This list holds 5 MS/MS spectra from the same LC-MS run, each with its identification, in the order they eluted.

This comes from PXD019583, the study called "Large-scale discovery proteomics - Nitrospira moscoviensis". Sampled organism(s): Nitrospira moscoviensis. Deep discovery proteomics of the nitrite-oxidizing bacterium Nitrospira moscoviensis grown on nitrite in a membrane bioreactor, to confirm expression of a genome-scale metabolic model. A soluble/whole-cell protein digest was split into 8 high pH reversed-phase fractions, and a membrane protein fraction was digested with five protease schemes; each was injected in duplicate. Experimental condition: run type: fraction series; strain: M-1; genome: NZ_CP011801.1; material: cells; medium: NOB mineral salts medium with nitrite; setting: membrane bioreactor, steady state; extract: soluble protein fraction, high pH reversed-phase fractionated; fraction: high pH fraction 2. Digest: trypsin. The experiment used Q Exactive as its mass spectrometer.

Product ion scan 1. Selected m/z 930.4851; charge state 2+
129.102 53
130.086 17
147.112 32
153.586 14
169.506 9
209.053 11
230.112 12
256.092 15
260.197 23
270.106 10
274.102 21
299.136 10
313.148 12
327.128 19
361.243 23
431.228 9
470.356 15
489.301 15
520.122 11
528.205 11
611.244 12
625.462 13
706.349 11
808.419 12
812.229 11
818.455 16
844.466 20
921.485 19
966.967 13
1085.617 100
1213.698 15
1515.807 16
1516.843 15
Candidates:
1. GDTASGGTKPAVVETGATIK (good)
Fragment assignments:
- y11, 1085.617
- y1-H2O, 129.102
- y1, 147.112
- y3, 361.243
- y2, 260.197
- b3, 274.102
- y18^2, 844.466
- prec-H2O^2, 921.485
- b4-H2O, 327.128
- y1-NH3, 130.086
- y8, 818.455
- y12, 1213.698
- y5, 489.301
- b3-H2O, 256.092
- internal-TGA, 230.112
- b7-H2O, 528.205

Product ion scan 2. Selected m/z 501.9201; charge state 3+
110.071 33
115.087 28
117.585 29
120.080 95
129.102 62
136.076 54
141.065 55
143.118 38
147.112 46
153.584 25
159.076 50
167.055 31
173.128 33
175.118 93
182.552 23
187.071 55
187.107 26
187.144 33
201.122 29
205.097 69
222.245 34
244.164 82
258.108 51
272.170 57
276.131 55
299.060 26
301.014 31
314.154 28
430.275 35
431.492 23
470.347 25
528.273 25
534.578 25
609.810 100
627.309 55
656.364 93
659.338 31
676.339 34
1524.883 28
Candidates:
1. ADVYQRDPEAAIR (good)
Fragment assignments:
- y10^2, 609.810
- y6, 656.364
- y1, 175.118
- b2, 187.071
- immonium Y, 136.076
- a2, 159.076
- y4, 430.275
- y11^2, 659.338
- y9^2, 528.273

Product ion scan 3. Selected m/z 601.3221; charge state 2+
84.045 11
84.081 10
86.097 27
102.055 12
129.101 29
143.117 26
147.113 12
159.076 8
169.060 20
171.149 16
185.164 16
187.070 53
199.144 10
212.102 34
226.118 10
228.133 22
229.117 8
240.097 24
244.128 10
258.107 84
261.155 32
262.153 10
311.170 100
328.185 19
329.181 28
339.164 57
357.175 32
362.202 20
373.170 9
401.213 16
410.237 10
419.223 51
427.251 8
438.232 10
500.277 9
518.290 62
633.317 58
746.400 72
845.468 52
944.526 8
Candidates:
1. EGAVVIDVGTNK (firm)
Fragment assignments:
- b3, 258.107
- y7, 746.400
- y5, 518.290
- y6, 633.317
- b4-H2O, 339.164
- b2, 187.070
- y8, 845.468
- y4, 419.223
- b4, 357.175
- y2, 261.155
- y1-H2O, 129.101
- a4, 329.181
- immonium L/I, 86.097
- b3-H2O, 240.097
- internal-GAV, 228.133
- b2-H2O, 169.060
- y3, 362.202
- internal-VID, 328.185
- y4-H2O, 401.213
- internal-VV-CO, 171.149
- y1, 147.113
- a1, 102.055
- immonium E-H2O, 84.045
- y2-NH3, 244.128
- internal-VV, 199.144
- b5-H2O, 438.232
- immonium K-NH3, 84.081
- y5-H2O, 500.277
- internal-DVGT, 373.170
- internal-ID, 229.117
- a2, 159.076
- internal-VVID, 427.251

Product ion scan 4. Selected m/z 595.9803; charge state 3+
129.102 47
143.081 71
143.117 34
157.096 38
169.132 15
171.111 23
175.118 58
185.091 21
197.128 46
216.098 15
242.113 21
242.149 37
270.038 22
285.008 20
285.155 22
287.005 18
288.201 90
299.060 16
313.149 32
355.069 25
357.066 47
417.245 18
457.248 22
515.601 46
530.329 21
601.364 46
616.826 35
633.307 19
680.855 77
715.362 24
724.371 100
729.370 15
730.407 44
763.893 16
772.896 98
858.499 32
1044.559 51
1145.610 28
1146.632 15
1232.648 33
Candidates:
1. AAVPSGASTGEKEAIELR (firm)
Fragment assignments:
- y14^2, 724.371
- y15^2, 772.896
- y2, 288.201
- y13^2, 680.855
- b2, 143.081
- y1, 175.118
- y9, 1044.559
- y15^3, 515.601
- internal-VP, 197.128
- y5, 601.364
- y6, 730.407
- internal-PS-CO, 157.096
- b3, 242.149
- y11^2, 616.826
- internal-AV-CO, 143.117
- y11, 1232.648
- internal-PSGA, 313.149
- y7, 858.499
- y10, 1145.610
- y14-H2O^2, 715.362
- internal-AV, 171.111
- y4, 530.329
- internal-PS, 185.091
- internal-PSG, 242.113
- y3, 417.245
- y15-H2O^2, 763.893
- internal-SGA, 216.098
- internal-VP-CO, 169.132

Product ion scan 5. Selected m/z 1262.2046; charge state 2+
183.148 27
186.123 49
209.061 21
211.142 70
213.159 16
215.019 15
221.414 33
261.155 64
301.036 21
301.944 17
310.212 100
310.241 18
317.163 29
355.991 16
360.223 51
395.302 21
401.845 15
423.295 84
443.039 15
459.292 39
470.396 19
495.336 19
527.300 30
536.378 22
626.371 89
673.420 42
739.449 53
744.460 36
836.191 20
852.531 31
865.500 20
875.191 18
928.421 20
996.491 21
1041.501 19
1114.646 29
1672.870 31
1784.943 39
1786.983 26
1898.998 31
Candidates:
1. MGKPLVIIAEEVEGEALATLVVNK (good)
Fragment assignments:
- internal-PLV, 310.212
- b6, 626.371
- internal-PLVI, 423.295
- y2, 261.155
- b7, 739.449
- y3, 360.223
- y6, 673.420
- y4, 459.292
- y17, 1784.943
- y7, 744.460
- b8, 852.531
- b5, 527.300
- b3, 317.163
- y11, 1114.646
- internal-PLVII, 536.378